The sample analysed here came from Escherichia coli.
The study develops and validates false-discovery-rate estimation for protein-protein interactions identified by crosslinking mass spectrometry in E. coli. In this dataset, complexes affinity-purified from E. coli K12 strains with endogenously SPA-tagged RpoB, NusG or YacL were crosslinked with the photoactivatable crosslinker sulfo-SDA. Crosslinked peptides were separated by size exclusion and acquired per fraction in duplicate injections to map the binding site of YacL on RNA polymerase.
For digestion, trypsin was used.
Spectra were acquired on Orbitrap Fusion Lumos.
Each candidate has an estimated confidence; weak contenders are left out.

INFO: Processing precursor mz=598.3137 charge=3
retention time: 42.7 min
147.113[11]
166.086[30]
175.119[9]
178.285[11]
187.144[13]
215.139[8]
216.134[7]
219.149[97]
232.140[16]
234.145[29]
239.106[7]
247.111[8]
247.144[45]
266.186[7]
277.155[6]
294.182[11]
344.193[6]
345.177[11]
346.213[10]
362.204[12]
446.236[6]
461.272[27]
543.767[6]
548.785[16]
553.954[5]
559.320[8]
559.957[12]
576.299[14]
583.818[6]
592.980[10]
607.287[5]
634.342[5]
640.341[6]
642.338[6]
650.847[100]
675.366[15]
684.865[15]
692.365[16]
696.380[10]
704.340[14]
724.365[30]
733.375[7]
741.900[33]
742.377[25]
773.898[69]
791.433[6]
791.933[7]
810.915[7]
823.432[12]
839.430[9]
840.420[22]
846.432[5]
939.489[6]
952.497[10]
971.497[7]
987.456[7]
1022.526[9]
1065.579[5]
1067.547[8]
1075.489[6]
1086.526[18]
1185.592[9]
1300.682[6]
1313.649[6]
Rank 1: FVVM[Oxidation]PGRDTVVDVQSK (99%)
Calculated mass: 1791.9189 Da; Precursor error: +0.2 ppm; Intensity explained: 58%; Cleavages seen: 10 of 15; Protein match: Glucans biosynthesis protein G (mdoG, P67556); Species: Escherichia coli; Precursor neutral mass: 1791.919 Da; Order taken from the database: P5-V10
Fragment matches: 147.113: y1, 234.145: y2, 362.204: y3, 461.272: y4, 576.299: y5, 675.366: y6, 1300.682: y12, 650.847: y12++, 724.365: y13++, 773.898: y14++, 823.432: y15++, 247.144: b2, 346.213: b3, 216.134: y2-H2O, 344.193: y3-H2O, 345.177: y3-NH3, 642.338: y12-NH3++, 692.365: y13-CH4SO++, 741.900: y14-CH4SO++, 791.433: y15-CH4SO++, 219.149: a2, 247.111: int. VM[Oxidation], 791.933: y15-CH4SO++ iso1